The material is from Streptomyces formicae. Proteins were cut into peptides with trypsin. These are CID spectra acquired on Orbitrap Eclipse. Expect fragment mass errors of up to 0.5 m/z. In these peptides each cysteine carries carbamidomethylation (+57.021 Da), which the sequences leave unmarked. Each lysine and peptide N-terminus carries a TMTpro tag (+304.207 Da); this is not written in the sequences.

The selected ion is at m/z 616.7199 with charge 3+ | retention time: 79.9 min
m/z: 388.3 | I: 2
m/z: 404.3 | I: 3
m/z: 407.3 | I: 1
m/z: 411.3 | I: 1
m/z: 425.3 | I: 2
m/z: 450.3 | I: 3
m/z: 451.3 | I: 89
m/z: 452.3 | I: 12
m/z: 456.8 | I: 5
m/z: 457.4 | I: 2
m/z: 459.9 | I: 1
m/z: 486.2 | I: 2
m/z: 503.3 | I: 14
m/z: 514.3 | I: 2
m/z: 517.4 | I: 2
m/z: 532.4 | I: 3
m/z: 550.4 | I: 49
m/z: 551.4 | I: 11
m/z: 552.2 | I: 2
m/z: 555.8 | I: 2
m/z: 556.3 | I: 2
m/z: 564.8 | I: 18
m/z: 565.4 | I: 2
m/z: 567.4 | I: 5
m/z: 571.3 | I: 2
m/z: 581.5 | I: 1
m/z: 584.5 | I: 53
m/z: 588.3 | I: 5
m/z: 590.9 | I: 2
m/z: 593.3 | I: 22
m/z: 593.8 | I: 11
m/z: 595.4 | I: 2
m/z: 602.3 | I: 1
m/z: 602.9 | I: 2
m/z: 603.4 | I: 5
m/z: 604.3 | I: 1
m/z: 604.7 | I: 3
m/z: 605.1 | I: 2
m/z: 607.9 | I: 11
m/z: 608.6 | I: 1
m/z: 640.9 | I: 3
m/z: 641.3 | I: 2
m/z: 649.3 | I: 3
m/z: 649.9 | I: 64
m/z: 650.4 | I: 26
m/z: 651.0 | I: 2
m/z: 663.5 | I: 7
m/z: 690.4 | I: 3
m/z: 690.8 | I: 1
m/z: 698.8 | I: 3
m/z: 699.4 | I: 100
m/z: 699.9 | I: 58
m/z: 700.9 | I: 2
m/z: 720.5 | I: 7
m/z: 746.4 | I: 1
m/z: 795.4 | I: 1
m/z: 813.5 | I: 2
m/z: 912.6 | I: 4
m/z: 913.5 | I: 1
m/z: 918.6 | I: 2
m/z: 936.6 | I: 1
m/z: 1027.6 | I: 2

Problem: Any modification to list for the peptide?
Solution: None to report.

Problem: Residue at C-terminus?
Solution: Lysine [K].

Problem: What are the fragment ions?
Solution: 451.3 y1 | 452.3 y1 iso1 | 456.8 b6++ | 550.4 y2 | 551.4 y2 iso1 | 564.8 b8++ | 584.5 b9-H2O++ | 593.3 b9++ | 603.4 b3 | 604.3 b3 iso1 | 640.9 b10-H2O++ | 649.9 b10++ | 663.5 y3 | 690.4 b11-H2O++ | 699.4 b11++ | 720.5 y4 | 813.5 b5 | 912.6 b6 | 913.5 b6 iso1

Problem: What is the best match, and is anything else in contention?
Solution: QVAPLVDTGLVK
Reliability: almost certain, 99%
Other possibilities: n/a

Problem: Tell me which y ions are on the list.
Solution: y1, y2, y3 and y4.